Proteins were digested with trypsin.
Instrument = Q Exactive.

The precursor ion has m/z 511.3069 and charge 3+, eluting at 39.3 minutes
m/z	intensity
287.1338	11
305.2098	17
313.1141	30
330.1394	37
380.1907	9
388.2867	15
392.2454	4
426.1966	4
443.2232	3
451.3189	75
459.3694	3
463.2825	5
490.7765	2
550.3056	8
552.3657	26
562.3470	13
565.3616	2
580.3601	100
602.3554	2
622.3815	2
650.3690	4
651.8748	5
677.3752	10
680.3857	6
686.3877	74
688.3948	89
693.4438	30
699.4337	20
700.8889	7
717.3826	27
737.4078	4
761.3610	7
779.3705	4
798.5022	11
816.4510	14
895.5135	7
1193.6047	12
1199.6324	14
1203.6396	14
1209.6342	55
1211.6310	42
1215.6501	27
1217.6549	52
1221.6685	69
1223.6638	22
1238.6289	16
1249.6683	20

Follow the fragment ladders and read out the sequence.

Precursor m/z 511.3069 at 3+ works out to 1530.899 Da neutral mass.

y fragments, read from the C-terminus, starting with one water and one proton (19.018):
y1 451.3189: +432.3011 = K(+304.21)
y2 552.3657: +101.0468 = T
y3 699.4337: +147.0680 = F
y4 798.5022: +99.0685 = V
From the last y ion up to MH+: 733.40 = a gap of unknown composition

Starting from a proton (1.007), the b series reads from the N-terminus:
b1 392.2454: +391.2381 = S with the terminal +304.21
b2 463.2825: +71.0371 = A

The complement of y 798.5022 lies 271.13 from b 463.2825: possibly D + R

These steps get as far as [TMTpro]-SA{271.13}VFTK[TMTpro], leaving the gaps open.

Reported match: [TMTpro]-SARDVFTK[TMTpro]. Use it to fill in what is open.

RD accounts for the 271.13 gap (calc. 271.128).
Its calculated mass is 1530.902 Da, and the precursor gives 1530.899.

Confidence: confident, 99%
Matched peaks:
mz,ion
451.3189,y1
717.3826,b4-NH3
552.3657,y2
699.4337,y3
816.4510,b5-NH3
798.5022,y4
895.5135,y5-H2O
463.2825,b2
392.2454,b1
602.3554,b3-NH3
490.7765,b6++